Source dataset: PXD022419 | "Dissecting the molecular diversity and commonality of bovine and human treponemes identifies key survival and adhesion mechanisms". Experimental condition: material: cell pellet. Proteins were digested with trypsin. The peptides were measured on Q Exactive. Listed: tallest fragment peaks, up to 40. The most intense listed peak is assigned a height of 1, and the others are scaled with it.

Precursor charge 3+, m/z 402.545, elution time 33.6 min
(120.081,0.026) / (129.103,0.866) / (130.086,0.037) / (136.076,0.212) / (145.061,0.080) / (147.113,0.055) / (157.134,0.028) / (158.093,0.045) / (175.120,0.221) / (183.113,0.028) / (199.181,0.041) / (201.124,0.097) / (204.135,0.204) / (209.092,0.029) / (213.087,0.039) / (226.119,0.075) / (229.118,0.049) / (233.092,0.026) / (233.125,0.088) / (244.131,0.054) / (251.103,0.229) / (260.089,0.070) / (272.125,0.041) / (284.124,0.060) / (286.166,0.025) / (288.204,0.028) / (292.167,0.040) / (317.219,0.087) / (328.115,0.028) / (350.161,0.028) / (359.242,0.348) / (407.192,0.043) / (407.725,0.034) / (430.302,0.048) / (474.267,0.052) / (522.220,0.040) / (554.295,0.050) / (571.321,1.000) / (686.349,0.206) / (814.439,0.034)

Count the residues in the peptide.
Residue count: 10.

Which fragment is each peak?
175.120 (y1 +R), 288.204 (y2 +L), 359.242 (y3 +A), 474.267 (y4 +D), 571.321 (y5 +P), 286.166 (y5(2+)), 686.349 (y6 +D), 814.439 (y7 +K), 407.725 (y7(2+)), 229.118 (b2 +ID), 158.093 (y1-NH3), 554.295 (y5-NH3), 201.124 (a2), 213.087 (int(DP)), 244.131 (int(KD)), 284.124 (int(PDA)), 292.167 (int(YK)), 328.115 (int(DPD)), 407.192 (int(DYK)), 522.220 (int(DYKD)), 136.076 (imm. Y)

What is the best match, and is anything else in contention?
IDYKDPDALR - 0.99

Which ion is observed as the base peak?
The m/z 571.321 peak is y5, meaning the last 5 residues (PDALR), charge 1+.

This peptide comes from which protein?
Small ribosomal subunit protein bS18 (rpsR, A0A0B7GW71, Treponema phagedenis), residues 49 to 58.